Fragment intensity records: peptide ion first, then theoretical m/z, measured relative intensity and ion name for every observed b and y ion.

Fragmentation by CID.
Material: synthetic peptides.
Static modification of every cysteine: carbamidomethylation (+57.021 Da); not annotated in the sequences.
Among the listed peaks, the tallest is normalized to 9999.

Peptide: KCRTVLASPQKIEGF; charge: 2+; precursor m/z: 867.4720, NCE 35
289.133 15 [b2] | 445.234 441 [b3] | 453.240 88 [y8^2] | 465.234 128 [y4] | 507.282 58 [b9^2] | 545.301 47 [y10^2] | 546.282 153 [b4] | 571.311 539 [b10^2]
593.329 798 [y5] | 594.835 40 [y11^2] | 635.358 2485 [b11^2] | 645.350 1254 [b5] | 645.359 1254 [y12^2] | 691.900 6454 [b12^2] | 721.388 441 [y6] | 723.409 305 [y13^2]
756.422 9999 [b13^2] | 758.434 1832 [b6] | 784.932 3689 [b14^2] | 803.424 3320 [y14^2] | 818.441 3449 [y7] | 829.471 3530 [b7] | 905.473 1776 [y8] | 916.503 2920 [b8]
976.510 783 [y9] | 1013.556 151 [b9] | 1089.594 904 [y10] | 1141.615 1857 [b10] | 1188.662 231 [y11] | 1269.710 754 [b11] | 1289.710 412 [y12] | 1382.794 154 [b12]
1445.811 126 [y13] | 1605.842 24 [y14]

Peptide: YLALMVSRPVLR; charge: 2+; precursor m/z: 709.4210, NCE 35
277.155 4309 [b2] | 288.203 275 [y2] | 348.192 7250 [b3] | 364.232 141 [y6^2] | 387.271 374 [y3] | 413.767 403 [y7^2] | 461.276 735 [b4] | 479.287 1621 [y8^2]
484.324 7558 [y4] | 516.289 365 [b9^2] | 535.829 1293 [y9^2] | 571.347 2981 [y10^2] | 592.316 1232 [b5] | 622.365 249 [b11^2] | 627.889 958 [y11^2] | 640.425 459 [y5]
691.385 1745 [b6] | 727.457 1115 [y6] | 778.417 242 [b7] | 826.526 1040 [y7] | 934.518 5634 [b8] | 957.566 1526 [y8] | 1031.571 81 [b9] | 1070.650 385 [y9]
1130.639 1548 [b10] | 1141.687 984 [y10] | 1243.723 9999 [b11]

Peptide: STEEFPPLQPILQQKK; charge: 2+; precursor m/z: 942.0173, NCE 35
275.208 42 [y2] | 318.130 52 [b3] | 403.266 150 [y3] | 447.172 489 [b4] | 531.325 358 [y4] | 548.348 222 [y9^2] | 594.241 435 [b5] | 596.874 313 [y10^2]
644.409 674 [y5] | 645.401 6850 [y11^2] | 691.293 289 [b6] | 718.935 2108 [y12^2] | 757.493 93 [y6] | 783.456 468 [y13^2] | 788.346 65 [b7] | 847.977 478 [y14^2]
854.546 4104 [y7] | 868.965 81 [b15^2] | 898.501 188 [y15^2] | 901.430 677 [b8] | 982.604 455 [y8] | 1029.489 1238 [b9] | 1095.688 203 [y9] | 1126.542 55 [b10]
1192.741 2114 [y10] | 1239.626 294 [b11] | 1289.794 9999 [y11] | 1352.710 259 [b12] | 1436.862 373 [y12] | 1480.768 172 [b13] | 1565.905 50 [y13] | 1608.827 136 [b14]
1694.948 6 [y14] | 1736.922 28 [b15]

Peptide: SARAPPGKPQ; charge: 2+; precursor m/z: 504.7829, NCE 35
147.076 206 [y1] | 159.076 12 [b2] | 242.137 28 [b5^2] | 244.129 5297 [y2] | 263.653 1 [y5^2] | 290.664 34 [b6^2] | 312.179 18 [y6^2] | 315.178 402 [b3]
319.174 8 [b7^2] | 347.698 7 [y7^2] | 372.224 104 [y3] | 383.222 201 [b8^2] | 386.215 469 [b4] | 425.748 100 [y8^2] | 429.246 66 [y4] | 431.748 1775 [b9^2]
461.267 53 [y9^2] | 483.267 274 [b5] | 526.298 114 [y5] | 580.320 48 [b6] | 623.351 548 [y6] | 637.342 545 [b7] | 694.388 267 [y7] | 765.437 9999 [b8]
850.489 19 [y8] | 862.489 12 [b9] | 921.526 1 [y9]

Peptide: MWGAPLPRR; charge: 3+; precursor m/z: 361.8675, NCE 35
166.114 2 [y2^2] | 175.119 73 [y1] | 214.640 37 [y3^2] | 271.182 13 [y4^2] | 318.127 1733 [b2] | 319.708 210 [y5^2] | 331.220 64 [y2] | 355.227 179 [y6^2]
375.149 42 [b3] | 383.738 9999 [y7^2] | 428.273 73 [y3] | 446.186 35 [b4] | 455.242 14 [b8^2] | 476.777 7216 [y8^2] | 541.357 3 [y4] | 543.238 16 [b5]
638.410 8 [y5] | 656.323 5 [b6] | 709.447 2 [y6] | 766.468 1 [y7]

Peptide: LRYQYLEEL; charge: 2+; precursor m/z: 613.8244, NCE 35
261.145 1503 [y2] | 270.192 720 [b2] | 281.161 16 [b4^2] | 362.692 33 [b5^2] | 390.187 1211 [y3] | 419.235 333 [b6^2] | 433.256 184 [b3] | 483.756 2925 [b7^2]
503.271 1477 [y4] | 548.277 9999 [b8^2] | 557.282 674 [y8^2] | 561.314 2697 [b4] | 666.334 1543 [y5] | 724.378 2766 [b5] | 794.393 98 [y6] | 837.462 6186 [b6]
957.456 988 [y7] | 966.504 8456 [b7] | 1095.547 1848 [b8] | 1113.557 48 [y8]

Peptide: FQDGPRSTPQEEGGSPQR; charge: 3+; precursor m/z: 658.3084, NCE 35
200.619 86 [y3^2] | 244.135 198 [y4^2] | 276.134 1969 [b2] | 301.156 83 [y6^2] | 303.178 45 [y2] | 351.172 79 [b6^2] | 365.678 91 [y7^2] | 391.161 884 [b3]
394.688 63 [b7^2] | 400.230 2212 [y3] | 430.199 181 [y8^2] | 445.212 480 [b8^2] | 448.183 203 [b4] | 487.262 1180 [y4] | 493.738 371 [b9^2] | 494.228 194 [y9^2]
542.755 8656 [y10^2] | 544.284 4182 [y5] | 545.235 707 [b5] | 557.767 2086 [b10^2] | 593.278 616 [y11^2] | 601.305 9999 [y6] | 622.289 6850 [b11^2] | 636.794 2793 [y12^2]
686.810 6513 [b12^2] | 701.337 473 [b6] | 714.845 195 [y13^2] | 715.321 3015 [b13^2] | 730.348 4995 [y7] | 743.831 1424 [b14^2] | 763.371 1649 [y14^2] | 787.348 2175 [b15^2]
788.369 408 [b7] | 791.882 6552 [y15^2] | 835.874 131 [b16^2] | 859.390 3420 [y8] | 889.416 5356 [b8] | 899.903 726 [b17^2] | 913.425 669 [y17^2] | 986.469 112 [b9]
987.449 379 [y9] | 1084.502 688 [y10] | 1114.528 957 [b10] | 1185.549 34 [y11] | 1243.570 355 [b11] | 1272.582 19 [y12] | 1372.613 27 [b12] | 1429.634 9 [b13]

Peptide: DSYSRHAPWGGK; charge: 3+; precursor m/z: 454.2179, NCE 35
131.081 5 [y3^2] | 147.113 196 [y1] | 203.066 519 [b2] | 204.134 117 [y2] | 224.121 85 [y4^2] | 261.156 640 [y3] | 272.648 3711 [y5^2] | 305.135 44 [b5^2]
308.166 897 [y6^2] | 366.130 296 [b3] | 373.664 5004 [b6^2] | 376.696 417 [y7^2] | 409.183 5644 [b7^2] | 447.235 1023 [y4] | 454.746 21 [y8^2] | 498.262 2617 [y9^2]
544.288 8637 [y5] | 550.749 911 [b9^2] | 579.794 9999 [y10^2] | 607.771 1769 [b11^2] | 609.263 608 [b5] | 615.325 1835 [y6] | 623.310 1030 [y11^2] | 746.322 1438 [b6]
752.384 163 [y7] | 817.359 1318 [b7] | 908.485 5 [y8] | 995.517 2 [y9]